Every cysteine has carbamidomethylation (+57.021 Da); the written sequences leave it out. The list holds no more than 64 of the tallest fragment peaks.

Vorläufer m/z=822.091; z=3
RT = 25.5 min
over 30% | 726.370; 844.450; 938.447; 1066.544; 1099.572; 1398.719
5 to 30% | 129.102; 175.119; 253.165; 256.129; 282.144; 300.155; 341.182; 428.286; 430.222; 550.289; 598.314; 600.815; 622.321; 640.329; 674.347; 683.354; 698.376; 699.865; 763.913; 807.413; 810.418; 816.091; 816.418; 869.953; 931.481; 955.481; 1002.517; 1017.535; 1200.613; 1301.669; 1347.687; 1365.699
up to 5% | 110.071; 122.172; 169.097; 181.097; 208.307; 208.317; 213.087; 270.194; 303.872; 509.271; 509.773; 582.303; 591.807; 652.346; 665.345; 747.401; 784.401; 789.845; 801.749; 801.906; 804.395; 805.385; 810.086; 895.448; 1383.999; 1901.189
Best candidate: LRCPAQPDKPTTPASPSTSRPSL, probability 0.99
Modified residues: only the fixed ones
Chemical formula: C104H174N32O35S
Calculated monoisotopic mass: 2463.2540 Da
Source protein: Protein phosphatase 1 regulatory subunit 12B (PPP1R12B, O60237)
Position in protein: 721-743
Protein's organism: Homo sapiens
Specificity: one end was not made by the enzyme
Peak annotations: int(PA) (169.10), int(PD) (213.09), b2-NH3 (253.17), int(PAS) (256.13), b2 (270.19), int(PTT-H2O) (282.14), int(PTT) (300.16), int(PDK) (341.18), b3 (430.22), b4-H2O (509.27), y11²⁺ (550.29), b10²⁺ (582.30), y12-H2O²⁺ (591.81), b5 (598.31), y12²⁺ (600.82), int(PDKPTT) (640.33), b12-H2O²⁺ (674.35), b12²⁺ (683.35), a6 (698.38), y14²⁺ (699.87), b6 (726.37), y7 (747.40), y15²⁺ (763.91), y22³⁺ (784.40), b15-H2O²⁺ (801.91), prec-H2O³⁺ (816.09), prec-NH3³⁺ (816.42), y8 (844.45), y17²⁺ (869.95), y9 (931.48), b8 (938.45), y10 (1002.52), b9 (1066.54), y11 (1099.57), y12 (1200.61), y13 (1301.67), b12-H2O (1347.69), b12 (1365.70), y14 (1398.72)

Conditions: The sample material stems from Homo sapiens. Sample conditions: material: right atrium biopsy; clinical group: mitral valve regurgitation; fraction: 1. Digestion was done with trypsin. Spectra from Q Exactive, fragmentation method HCD.